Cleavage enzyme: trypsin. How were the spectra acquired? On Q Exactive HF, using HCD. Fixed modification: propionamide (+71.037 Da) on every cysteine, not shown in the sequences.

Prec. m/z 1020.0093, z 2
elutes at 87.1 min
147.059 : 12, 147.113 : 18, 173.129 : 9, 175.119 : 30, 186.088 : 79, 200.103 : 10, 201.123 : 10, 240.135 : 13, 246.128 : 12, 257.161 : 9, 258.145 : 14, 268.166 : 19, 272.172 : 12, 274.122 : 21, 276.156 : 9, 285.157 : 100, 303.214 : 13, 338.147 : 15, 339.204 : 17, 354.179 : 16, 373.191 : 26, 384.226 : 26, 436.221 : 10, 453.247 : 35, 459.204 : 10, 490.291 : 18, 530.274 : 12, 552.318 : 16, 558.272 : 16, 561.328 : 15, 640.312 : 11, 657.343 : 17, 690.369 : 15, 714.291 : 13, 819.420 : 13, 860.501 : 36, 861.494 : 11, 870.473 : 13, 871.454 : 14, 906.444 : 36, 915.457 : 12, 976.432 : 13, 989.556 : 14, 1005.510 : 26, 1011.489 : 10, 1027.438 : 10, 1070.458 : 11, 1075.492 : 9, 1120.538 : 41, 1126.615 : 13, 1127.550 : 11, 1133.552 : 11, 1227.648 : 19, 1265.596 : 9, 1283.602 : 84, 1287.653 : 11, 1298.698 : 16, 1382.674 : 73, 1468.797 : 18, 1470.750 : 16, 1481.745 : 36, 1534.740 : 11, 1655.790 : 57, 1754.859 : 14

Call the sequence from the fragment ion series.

The precursor appears at m/z 1020.0093 with charge 2+; its neutral mass is 2038.004 Da.

Starting from water plus a proton (19.018), the y series reads from the C-terminus:
y1 147.113: +128.095 = K
y2 276.156: +129.043 = E
y4 490.291: +214.135 = a mass that would fit L/I + T
y5 561.328: +71.037 = A
y6 690.369: +129.041 = E
y7 819.420: +129.051 = E
y8 906.444: +87.024 = S
y9 1005.510: +99.066 = V
y10 1120.538: +115.028 = D
y11 1283.602: +163.064 = Y
y12 1382.674: +99.072 = V
y13 1481.745: +99.071 = V
y14 1655.790: +174.045 = C(+71.04)
y15 1754.859: +99.069 = V
Whole peptide (MH+) minus the last y ion: 284.15 = a mass that would fit Q + R

The b ladder begins at 1.007 (a proton) and is read from the N-terminus:
b2 186.088: +185.081 = a mass that would fit A + N, or G + Q
b3 285.157: +99.069 = V
b4 384.226: +99.069 = V
b5 558.272: +174.046 = C(+71.04)
b6 657.343: +99.071 = V

What the steps support is [gap 185.081]VVCVVYDVSEEA[gap 214.135]EK; they leave the rest open.

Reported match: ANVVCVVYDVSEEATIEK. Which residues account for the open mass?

185.081 Da is AN, whose residues add up to 185.080.
214.135 Da is TI, whose residues add up to 214.132.
Total: 2037.993 Da calculated, 2038.004 Da from the precursor.

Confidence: 99%
Annotated peaks:
- y1, 147.11
- b2, 186.09
- int. VC-CO, 246.13
- a3, 257.16
- y2-H2O, 258.15
- int. VC, 274.12
- y2, 276.16
- b3, 285.16
- int. VVC, 373.19
- b4, 384.23
- y4, 490.29
- a5, 530.27
- b5, 558.27
- y5, 561.33
- b6-NH3, 640.31
- b6, 657.34
- y6, 690.37
- y7, 819.42
- y8, 906.44
- y9, 1005.51
- prec-NH3^2, 1011.49
- y10, 1120.54
- y11-H2O, 1265.60
- y11, 1283.60
- y12, 1382.67
- y13, 1481.75
- y14, 1655.79
- y15, 1754.86